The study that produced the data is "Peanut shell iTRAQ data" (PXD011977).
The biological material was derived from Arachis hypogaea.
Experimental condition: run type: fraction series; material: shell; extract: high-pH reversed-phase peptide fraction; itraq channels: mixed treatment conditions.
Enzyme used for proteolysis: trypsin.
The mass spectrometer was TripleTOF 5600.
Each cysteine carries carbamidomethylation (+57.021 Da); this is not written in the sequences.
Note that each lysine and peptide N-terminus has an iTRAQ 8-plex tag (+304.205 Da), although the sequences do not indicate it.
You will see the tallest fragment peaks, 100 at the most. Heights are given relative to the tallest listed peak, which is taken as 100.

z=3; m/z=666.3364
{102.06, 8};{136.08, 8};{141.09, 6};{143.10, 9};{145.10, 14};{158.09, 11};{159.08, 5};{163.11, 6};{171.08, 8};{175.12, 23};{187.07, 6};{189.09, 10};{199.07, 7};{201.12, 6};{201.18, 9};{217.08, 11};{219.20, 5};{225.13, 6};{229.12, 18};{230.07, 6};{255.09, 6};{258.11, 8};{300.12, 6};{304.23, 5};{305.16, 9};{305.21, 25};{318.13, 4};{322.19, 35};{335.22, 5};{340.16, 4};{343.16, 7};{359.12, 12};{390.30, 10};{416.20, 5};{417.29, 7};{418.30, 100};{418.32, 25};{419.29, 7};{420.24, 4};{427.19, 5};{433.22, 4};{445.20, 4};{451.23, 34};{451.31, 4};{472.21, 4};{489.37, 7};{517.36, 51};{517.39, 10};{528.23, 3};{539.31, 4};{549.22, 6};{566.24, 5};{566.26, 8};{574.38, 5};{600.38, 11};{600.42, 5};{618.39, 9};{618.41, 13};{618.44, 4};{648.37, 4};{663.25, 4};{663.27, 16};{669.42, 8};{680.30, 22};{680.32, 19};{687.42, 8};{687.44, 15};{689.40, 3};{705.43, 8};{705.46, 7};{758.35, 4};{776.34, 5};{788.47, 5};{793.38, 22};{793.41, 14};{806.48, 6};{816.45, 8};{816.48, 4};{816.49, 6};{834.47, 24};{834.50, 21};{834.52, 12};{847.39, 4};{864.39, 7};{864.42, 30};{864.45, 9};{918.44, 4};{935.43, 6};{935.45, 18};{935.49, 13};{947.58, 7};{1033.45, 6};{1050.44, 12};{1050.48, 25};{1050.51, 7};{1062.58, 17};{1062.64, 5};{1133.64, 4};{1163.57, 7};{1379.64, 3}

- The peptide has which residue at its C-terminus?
  R, that is, arginine.

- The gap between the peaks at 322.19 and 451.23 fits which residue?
  Delta = 129.04; match: glutamate (E) (residue mass 129.04).

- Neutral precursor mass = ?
  The m/z less the proton mass (1.00728), all multiplied by 3, is 1995.987 Da.

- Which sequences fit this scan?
  IVTSEIDAALNDEFR
Confidence in the match: confident
Close rivals: none found

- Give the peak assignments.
  immonium E 102.06, y1-NH3 158.09, int(DA-CO) 159.08, int(TS-H2O) 171.08, y1 175.12, int(DA) 187.07, int(TS) 189.09, int(SE-H2O) 199.07, int(VT) 201.12, int(SE) 217.08, int(ID) 229.12, int(ND) 230.07, int(DAA) 258.11, y2-NH3 305.16, intact tag 305.21, int(TSE) 318.13, y2 322.19, int(LND) 343.16, int(NDE) 359.12, a1 390.30, b1 418.30, b1 iso1 419.29, y3-H2O 433.22, int(SEID) 445.20, y3 451.23, a2 489.37, b2 517.36, y4-NH3 549.22, y4 566.26, b3-H2O 600.42, b3 618.41, y5-NH3 663.27, y5 680.30, b4-H2O 687.44, b4 705.43, y6-NH3 776.34, y6 793.38, a5 806.48, b5-H2O 816.48, b5 834.50, y7-NH3 847.39, y7 864.42, y8-NH3 918.44, y8 935.45, b6 947.58, y9-NH3 1033.45, y9 1050.48, b7 1062.58, b8 1133.64, y10 1163.57, y12 1379.64